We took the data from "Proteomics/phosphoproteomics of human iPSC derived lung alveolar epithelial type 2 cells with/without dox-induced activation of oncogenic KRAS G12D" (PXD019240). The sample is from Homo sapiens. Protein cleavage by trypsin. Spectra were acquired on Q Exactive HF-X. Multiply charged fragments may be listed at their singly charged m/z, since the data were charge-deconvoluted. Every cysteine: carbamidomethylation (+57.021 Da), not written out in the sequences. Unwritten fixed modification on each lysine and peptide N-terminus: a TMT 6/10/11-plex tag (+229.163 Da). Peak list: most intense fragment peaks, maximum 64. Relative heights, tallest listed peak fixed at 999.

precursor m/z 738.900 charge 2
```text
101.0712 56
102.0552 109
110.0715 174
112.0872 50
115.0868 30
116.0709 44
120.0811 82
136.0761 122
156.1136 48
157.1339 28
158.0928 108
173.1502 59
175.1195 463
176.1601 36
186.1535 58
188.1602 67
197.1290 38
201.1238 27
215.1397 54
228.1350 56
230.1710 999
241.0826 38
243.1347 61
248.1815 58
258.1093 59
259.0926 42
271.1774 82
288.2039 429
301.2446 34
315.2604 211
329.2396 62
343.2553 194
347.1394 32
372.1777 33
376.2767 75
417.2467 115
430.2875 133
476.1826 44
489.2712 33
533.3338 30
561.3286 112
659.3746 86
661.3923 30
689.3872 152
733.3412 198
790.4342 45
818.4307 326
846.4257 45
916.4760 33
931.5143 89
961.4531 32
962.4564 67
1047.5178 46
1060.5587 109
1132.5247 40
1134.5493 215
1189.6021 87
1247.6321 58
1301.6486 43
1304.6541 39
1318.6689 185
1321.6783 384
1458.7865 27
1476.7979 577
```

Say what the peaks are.
175.12: y1+
288.20: y2+
417.25: y3+
659.37: y5+
916.48: y7+
1047.52: y8+
1134.55: y9+
343.26: b1+
430.29: b2+
561.33: b3+
689.39: b4+
818.43: b5+
931.51: b6+
1060.56: b7+
1189.60: b8+
158.09: y1-NH3+
271.18: y2-NH3+
315.26: a1+
533.33: a3+
661.39: a4+
790.43: a5+
1476.80: precursor+
215.14: internal EL-CO
241.08: internal EE-H2O
243.13: internal EL
258.11: internal QE
259.09: internal EE
347.14: internal SMQ
372.18: internal ELE
476.18: internal SMQE
101.07: Imm-Q
102.06: Imm-E
112.09: Imm-R-NH3
230.17: whole tag

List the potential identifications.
{"ISMQELEELR": "99%"}